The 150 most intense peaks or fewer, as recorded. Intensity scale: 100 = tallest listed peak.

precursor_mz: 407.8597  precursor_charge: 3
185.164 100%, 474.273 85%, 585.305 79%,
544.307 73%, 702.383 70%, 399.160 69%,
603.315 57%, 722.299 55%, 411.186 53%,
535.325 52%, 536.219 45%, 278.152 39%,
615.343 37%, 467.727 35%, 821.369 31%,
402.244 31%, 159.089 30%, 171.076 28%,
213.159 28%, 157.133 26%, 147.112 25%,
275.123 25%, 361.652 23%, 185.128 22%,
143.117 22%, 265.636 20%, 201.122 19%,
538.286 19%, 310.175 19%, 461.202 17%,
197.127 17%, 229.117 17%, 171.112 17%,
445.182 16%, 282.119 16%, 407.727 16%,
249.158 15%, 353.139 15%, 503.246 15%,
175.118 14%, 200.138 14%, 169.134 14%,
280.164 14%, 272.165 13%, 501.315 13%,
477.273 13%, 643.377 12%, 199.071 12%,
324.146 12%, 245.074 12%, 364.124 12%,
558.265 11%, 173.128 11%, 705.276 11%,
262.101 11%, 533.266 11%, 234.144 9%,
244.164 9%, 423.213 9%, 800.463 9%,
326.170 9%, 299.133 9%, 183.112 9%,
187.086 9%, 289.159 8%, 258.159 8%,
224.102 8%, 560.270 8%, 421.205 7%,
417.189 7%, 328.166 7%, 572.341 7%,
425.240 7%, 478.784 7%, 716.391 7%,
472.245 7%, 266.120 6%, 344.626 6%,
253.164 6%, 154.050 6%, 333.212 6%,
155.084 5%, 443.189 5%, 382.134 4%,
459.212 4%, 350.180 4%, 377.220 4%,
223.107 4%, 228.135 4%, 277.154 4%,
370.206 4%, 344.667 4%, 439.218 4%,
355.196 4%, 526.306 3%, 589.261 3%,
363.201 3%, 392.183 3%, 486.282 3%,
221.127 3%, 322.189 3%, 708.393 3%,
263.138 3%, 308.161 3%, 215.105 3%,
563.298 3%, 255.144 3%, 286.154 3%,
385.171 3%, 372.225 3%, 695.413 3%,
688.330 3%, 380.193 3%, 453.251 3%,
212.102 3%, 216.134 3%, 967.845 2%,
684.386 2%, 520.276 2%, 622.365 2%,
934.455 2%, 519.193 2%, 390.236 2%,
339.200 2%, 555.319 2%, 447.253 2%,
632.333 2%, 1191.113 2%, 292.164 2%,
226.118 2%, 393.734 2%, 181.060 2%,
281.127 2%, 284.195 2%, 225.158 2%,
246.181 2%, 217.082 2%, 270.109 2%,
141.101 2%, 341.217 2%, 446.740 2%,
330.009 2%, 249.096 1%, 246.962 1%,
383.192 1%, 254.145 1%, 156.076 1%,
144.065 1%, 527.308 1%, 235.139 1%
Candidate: ESALVWHHQD (confident, 99%)
Mods: none; Chemical formula: C54H76N16O17; Error: -0.1 ppm; Matched intensity: 24%; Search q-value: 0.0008; Stretches of unproven order: E1-S2, Q9-D10
Annotation: 159.09 [immonium W], 199.07 [b2-H2O], 217.08 [b2], 245.07 [y2-NH3], 262.10 [y2], 270.11 [b3-H2O], 284.20 [int. ALV], 353.14 [y5-NH3 2+], 361.65 [y5 2+], 382.13 [y3-NH3], 383.19 [b4-H2O], 399.16 [y3], 411.19 [y6 2+], 423.21 [int. VWH], 459.21 [y7-NH3 2+], 461.20 [int. WHH], 467.73 [y7 2+], 503.25 [y8 2+], 519.19 [y4-NH3], 536.22 [y4], 560.27 [int. VWHH], 589.26 [int. WHHQ], 705.28 [y5-NH3], 722.30 [y5], 821.37 [y6], 934.46 [y7]

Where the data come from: The sample comes from Arabidopsis thaliana. Proteolysis: trypsin.